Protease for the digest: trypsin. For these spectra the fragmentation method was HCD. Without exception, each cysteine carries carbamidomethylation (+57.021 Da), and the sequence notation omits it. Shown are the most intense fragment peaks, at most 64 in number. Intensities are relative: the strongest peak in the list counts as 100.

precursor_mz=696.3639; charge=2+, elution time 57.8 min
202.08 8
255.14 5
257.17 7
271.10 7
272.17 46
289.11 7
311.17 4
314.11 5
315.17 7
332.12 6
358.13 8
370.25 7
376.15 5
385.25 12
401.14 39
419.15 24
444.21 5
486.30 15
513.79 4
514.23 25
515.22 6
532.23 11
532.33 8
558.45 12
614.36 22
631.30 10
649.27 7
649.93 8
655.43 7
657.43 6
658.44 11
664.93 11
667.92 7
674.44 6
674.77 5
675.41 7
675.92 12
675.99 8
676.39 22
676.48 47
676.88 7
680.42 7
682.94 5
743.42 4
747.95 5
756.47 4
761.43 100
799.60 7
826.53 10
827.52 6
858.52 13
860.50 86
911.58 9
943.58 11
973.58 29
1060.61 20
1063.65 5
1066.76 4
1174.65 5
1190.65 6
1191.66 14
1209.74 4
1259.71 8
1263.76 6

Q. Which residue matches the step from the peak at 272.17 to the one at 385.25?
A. The separation is 113.08, consistent with leucine or isoleucine (L/I) at residue mass 113.08.

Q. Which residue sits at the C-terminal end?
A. That is arginine (R).

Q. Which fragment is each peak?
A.
y2 +PR	272.17
y3 +L	385.25
y4 +T	486.30
y5 +Q	614.36
y6 +F	761.43
y7 +V	860.50
y8 +L	973.58
y9 +S	1060.61
y10 +N	1174.65
b3 +(+43.01)-SSN	332.12
b4 +S	419.15
b5 +L	532.23
b6 +V	631.30
y2-NH3	255.14
y6-H2O	743.42
b3-H2O	314.11
b4-H2O	401.14
b5-H2O	514.23
internal-SN	202.08
internal-SNS-H2O	271.10
internal-SNS	289.11
internal-NSL	315.17

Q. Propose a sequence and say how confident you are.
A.
1. (+43.01)-SSNSLVFQTLPR, probability 0.99

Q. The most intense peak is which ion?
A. The signal at m/z 761.43 corresponds to y6, namely the last 6 residues (FQTLPR), charge 1+.

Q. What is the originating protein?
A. Ribonucleases P/MRP protein subunit POP1 (POP1, Q99575), residues 126 to 137.